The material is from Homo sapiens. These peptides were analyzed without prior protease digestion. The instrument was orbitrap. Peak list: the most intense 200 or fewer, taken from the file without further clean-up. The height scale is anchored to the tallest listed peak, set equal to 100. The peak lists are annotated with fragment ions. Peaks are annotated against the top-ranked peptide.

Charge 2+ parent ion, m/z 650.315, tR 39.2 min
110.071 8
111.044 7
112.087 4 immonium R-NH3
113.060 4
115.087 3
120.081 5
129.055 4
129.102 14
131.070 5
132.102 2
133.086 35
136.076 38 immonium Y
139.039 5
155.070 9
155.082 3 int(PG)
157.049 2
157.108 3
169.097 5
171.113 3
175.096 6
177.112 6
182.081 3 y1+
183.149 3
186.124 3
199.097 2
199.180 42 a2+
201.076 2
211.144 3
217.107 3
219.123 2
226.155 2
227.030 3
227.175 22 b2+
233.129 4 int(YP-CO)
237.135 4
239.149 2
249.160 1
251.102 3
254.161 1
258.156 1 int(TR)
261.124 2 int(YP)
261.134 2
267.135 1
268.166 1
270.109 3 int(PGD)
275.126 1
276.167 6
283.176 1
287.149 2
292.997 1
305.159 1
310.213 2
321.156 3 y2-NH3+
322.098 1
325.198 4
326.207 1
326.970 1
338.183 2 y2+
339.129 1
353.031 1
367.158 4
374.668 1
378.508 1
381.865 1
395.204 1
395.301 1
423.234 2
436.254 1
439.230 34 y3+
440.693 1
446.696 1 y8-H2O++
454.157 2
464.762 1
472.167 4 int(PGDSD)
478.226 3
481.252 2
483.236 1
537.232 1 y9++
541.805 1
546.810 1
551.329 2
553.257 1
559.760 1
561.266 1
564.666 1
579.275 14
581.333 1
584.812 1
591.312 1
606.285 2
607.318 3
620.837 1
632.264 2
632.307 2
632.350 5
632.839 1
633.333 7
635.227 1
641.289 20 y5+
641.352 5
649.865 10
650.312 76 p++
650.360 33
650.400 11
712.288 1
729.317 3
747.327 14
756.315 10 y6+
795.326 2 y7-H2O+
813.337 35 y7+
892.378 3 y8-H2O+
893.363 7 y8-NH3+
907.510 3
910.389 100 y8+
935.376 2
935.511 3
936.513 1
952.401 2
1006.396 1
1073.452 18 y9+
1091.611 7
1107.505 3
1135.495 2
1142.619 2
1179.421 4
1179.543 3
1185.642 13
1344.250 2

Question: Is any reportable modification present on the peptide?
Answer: Modifications to report: none.

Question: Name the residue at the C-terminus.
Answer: Y = tyrosine.

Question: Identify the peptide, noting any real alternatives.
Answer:
1. IIYPGDSDTRY (99%)

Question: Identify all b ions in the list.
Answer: b2.

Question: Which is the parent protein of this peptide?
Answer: Immunoglobulin heavy variable 5-51 (IGHV5-51, A0A0C4DH38), residues 69 to 79.

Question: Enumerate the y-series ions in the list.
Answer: y1, y2, y3, y5, y6, y7, y8 and y9.